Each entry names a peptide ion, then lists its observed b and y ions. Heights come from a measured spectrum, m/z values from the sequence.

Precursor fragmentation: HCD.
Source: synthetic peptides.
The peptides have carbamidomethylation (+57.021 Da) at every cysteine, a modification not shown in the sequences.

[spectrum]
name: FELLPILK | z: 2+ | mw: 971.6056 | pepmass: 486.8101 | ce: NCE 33
'825.544': 21.23 "y7"
'696.502': 41.41 "y6"
'600.339': 2.19 "b5"
'583.418': 19.19 "y5"
'470.334': 100.00 "y4"
'390.202': 11.15 "b3"
'373.281': 3.43 "y3"
'277.118': 49.80 "b2"
'260.197': 36.06 "y2"
'147.113': 10.62 "y1"

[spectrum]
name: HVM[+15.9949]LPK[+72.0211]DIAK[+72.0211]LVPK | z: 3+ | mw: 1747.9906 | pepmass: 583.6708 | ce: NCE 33
'1293.687': 8.11 "b10"
'1093.571': 11.41 "b9"
'1022.534': 9.27 "b8"
'955.582': 35.08 "y8"
'909.450': 54.44 "b7"
'840.555': 17.19 "y7"
'794.423': 16.64 "b6"
'727.471': 68.99 "y6"
'656.434': 25.90 "y5"
'647.347': 4.59 "b10++"
'626.879': 3.58 "y10++"
'594.307': 6.47 "b5"
'497.254': 92.77 "b4"
'456.318': 14.55 "y4"
'455.229': 10.74 "b7++"
'397.715': 5.95 "b6++"
'384.170': 29.44 "b3"
'364.239': 3.74 "y6++"
'343.234': 23.80 "y3"
'244.166': 100.00 "y2"
'237.135': 13.35 "b2"
'147.113': 20.72 "y1"

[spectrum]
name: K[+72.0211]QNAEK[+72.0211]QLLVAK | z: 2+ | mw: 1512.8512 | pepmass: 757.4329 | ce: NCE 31
'1313.742': 0.68 "y11"
'1296.716': 2.62 "b10"
'1197.647': 1.98 "b9"
'1185.684': 56.40 "y10"
'1084.563': 11.71 "b8"
'1071.641': 16.66 "y9"
'1000.604': 12.92 "y8"
'971.479': 3.74 "b7"
'871.561': 11.38 "y7"
'843.421': 6.00 "b6"
'671.445': 11.56 "y6"
'648.862': 1.98 "b10++"
'643.305': 14.47 "b5"
'599.327': 2.38 "b9++"
'543.386': 11.64 "y5"
'542.785': 6.09 "b8++"
'514.262': 15.97 "b4"
'500.806': 2.36 "y8++"
'486.243': 3.92 "b7++"
'443.225': 23.43 "b3"
'430.302': 14.11 "y4"
'422.214': 3.10 "b6++"
'329.182': 68.02 "b2"
'317.218': 12.30 "y3"
'218.150': 100.00 "y2"
'147.113': 28.20 "y1"

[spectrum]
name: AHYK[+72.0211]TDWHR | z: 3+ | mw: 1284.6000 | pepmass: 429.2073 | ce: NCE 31
'1077.511': 2.07 "y7"
'914.448': 15.15 "y6"
'788.357': 12.12 "b6"
'714.332': 57.86 "y5"
'613.284': 21.29 "y4"
'607.789': 5.79 "y8++"
'572.283': 19.97 "b4"
'539.259': 46.31 "y7++"
'498.257': 56.10 "y3"
'457.728': 16.93 "y6++"
'372.167': 24.35 "b3"
'357.670': 2.13 "y5++"
'337.169': 7.21 "b5++"
'312.178': 67.14 "y2"
'307.146': 8.17 "y4++"
'286.645': 5.52 "b4++"
'249.632': 47.68 "y3++"
'209.103': 100.00 "b2"
'175.119': 59.33 "y1"
'156.593': 19.92 "y2++"

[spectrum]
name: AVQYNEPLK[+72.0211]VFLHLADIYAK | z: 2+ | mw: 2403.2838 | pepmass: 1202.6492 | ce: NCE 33
'1943.064': 16.24 "y16"
'1699.978': 73.10 "y14"
'1289.725': 41.63 "y11"
'1190.657': 59.72 "y10"
'1043.588': 33.89 "y9"
'930.504': 47.61 "y8"
'793.445': 21.42 "y7"
'705.320': 23.33 "b6"
'680.361': 39.55 "y6"
'494.297': 20.52 "y4"
'381.213': 31.08 "y3"
'299.171': 100.00 "b3"
'218.150': 40.53 "y2"
'171.113': 26.54 "b2"
'147.113': 24.19 "y1"

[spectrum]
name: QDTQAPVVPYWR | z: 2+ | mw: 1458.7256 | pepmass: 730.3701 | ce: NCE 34
'1331.674': 1.78 "y11"
'1216.647': 3.81 "y10"
'1115.600': 6.88 "y9"
'987.541': 26.88 "y8"
'916.504': 100.00 "y7"
'819.451': 4.12 "y6"
'720.383': 8.66 "y5"
'641.289': 1.19 "b6"
'621.314': 41.46 "y4"
'544.236': 2.16 "b5"
'524.262': 1.49 "y3"
'473.199': 3.38 "b4"
'361.198': 1.90 "y2"
'345.140': 9.42 "b3"
'244.093': 10.21 "b2"
'175.119': 26.46 "y1"

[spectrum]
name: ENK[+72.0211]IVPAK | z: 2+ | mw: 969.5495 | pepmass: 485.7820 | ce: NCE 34
'841.514': 1.18 "y7"
'727.471': 6.87 "y6"
'557.293': 1.87 "b4"
'527.355': 10.47 "y5"
'444.209': 11.05 "b3"
'421.261': 0.69 "y7++"
'414.271': 31.20 "y4"
'364.239': 1.60 "y6++"
'315.203': 100.00 "y3"
'244.093': 2.41 "b2"
'218.150': 25.49 "y2"
'147.113': 31.40 "y1"

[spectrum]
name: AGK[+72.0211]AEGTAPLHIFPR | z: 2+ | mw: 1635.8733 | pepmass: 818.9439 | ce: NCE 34
'1308.706': 18.32 "y12"
'1237.669': 17.48 "y11"
'1108.626': 19.03 "y10"
'1051.605': 20.25 "y9"
'950.557': 9.33 "y8"
'879.520': 21.73 "y7"
'855.421': 17.70 "b9"
'669.383': 12.40 "y5"
'419.240': 20.17 "y3"
'400.219': 8.84 "b4"
'329.182': 36.91 "b3"
'272.172': 29.49 "y2"
'175.119': 100.00 "y1"

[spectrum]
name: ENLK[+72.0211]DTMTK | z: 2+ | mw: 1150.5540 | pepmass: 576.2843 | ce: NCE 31
'1022.519': 11.22 "y8"
'908.476': 37.13 "y7"
'795.392': 100.00 "y6"
'773.368': 1.36 "b6"
'672.320': 2.93 "b5"
'595.276': 98.39 "y5"
'557.293': 2.61 "b4"
'511.763': 4.02 "y8++"
'480.249': 32.45 "y4"
'454.742': 36.65 "y7++"
'398.199': 10.29 "y6++"
'379.201': 26.25 "y3"
'357.177': 9.55 "b3"
'298.141': 0.77 "y5++"
'248.160': 76.71 "y2"
'244.093': 53.12 "b2"
'147.113': 62.26 "y1"

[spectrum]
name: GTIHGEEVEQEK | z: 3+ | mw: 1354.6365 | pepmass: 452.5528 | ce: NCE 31
'1084.491': 0.90 "y9"
'952.437': 0.46 "b9"
'947.432': 10.81 "y8"
'890.410': 1.88 "y7"
'823.394': 6.05 "b8"
'761.368': 5.40 "y6"
'724.326': 60.06 "b7"
'649.815': 0.81 "y11++"
'632.325': 42.26 "y5"
'599.291': 26.78 "y10++"
'595.283': 21.30 "b6"
'542.749': 26.66 "y9++"
'533.257': 81.74 "y4"
'476.722': 0.57 "b9++"
'466.241': 2.70 "b5"
'409.219': 100.00 "b4"
'404.214': 18.69 "y3"
'381.187': 8.03 "y6++"
'316.666': 3.51 "y5++"
'276.155': 27.95 "y2"
'272.160': 2.89 "b3"
'267.132': 1.80 "y4++"
'233.624': 0.25 "b5++"
'205.113': 1.09 "b4++"
'202.611': 0.50 "y3++"
'159.076': 27.56 "b2"
'147.113': 55.52 "y1"